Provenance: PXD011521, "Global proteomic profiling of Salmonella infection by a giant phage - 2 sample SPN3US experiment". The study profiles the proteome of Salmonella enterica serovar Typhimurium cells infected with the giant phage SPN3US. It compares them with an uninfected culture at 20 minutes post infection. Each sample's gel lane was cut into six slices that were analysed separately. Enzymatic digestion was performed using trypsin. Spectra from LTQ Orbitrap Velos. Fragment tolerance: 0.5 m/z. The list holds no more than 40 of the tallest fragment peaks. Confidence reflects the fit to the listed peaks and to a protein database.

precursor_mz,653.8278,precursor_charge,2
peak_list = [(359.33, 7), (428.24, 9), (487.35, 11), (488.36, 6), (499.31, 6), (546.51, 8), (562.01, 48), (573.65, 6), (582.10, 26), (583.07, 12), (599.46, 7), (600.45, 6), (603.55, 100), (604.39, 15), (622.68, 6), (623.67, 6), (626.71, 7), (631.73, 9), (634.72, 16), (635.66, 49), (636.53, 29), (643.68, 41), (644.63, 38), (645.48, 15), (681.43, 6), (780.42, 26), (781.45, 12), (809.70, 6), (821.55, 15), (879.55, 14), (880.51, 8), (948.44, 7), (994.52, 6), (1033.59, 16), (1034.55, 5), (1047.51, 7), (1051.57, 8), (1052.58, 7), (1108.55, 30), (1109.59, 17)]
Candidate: TPGGDVEYEVLK (99%)
Mods: none; Formula: C58H91N13O21; Calculated monoisotopic mass: 1305.6452 Da; Error: -3.2 ppm; Share of listed intensity explained: 42%; Backbone bonds with an ion: 9 of 11; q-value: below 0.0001
Peak annotations: {"359.33": "y3", "488.36": "y4", "780.42": "y6", "879.55": "y7", "994.52": "y8", "1051.57": "y9", "1108.55": "y10", "603.55": "y11 2+", "428.24": "b5", "948.44": "b9", "1047.51": "b10", "1033.59": "y9-H2O", "499.31": "a6", "781.45": "y6 13C", "880.51": "y7 13C", "1052.58": "y9 13C", "1109.59": "y10 13C"}